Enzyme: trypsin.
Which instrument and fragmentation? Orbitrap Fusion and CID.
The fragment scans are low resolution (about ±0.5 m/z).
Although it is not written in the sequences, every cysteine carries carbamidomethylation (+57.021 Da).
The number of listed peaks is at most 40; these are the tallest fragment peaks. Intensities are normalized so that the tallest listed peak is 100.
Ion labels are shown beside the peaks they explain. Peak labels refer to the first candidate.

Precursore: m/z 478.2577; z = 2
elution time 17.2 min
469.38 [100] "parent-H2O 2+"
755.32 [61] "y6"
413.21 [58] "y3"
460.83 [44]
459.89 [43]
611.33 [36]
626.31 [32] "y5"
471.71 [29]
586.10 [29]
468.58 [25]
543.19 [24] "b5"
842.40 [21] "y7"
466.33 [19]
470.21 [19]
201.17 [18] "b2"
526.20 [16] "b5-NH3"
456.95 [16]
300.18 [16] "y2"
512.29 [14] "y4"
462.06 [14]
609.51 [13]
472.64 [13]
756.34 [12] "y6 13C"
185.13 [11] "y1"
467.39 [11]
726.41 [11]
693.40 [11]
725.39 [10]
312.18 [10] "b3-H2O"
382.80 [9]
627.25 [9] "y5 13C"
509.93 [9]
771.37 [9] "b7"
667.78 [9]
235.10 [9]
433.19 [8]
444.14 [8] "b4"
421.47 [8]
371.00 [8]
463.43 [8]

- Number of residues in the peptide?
  It has 8 residues.

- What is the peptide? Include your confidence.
  LSENVIDR(+10), 99%

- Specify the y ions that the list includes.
  y1, y2, y3, y4, y5, y6 and y7.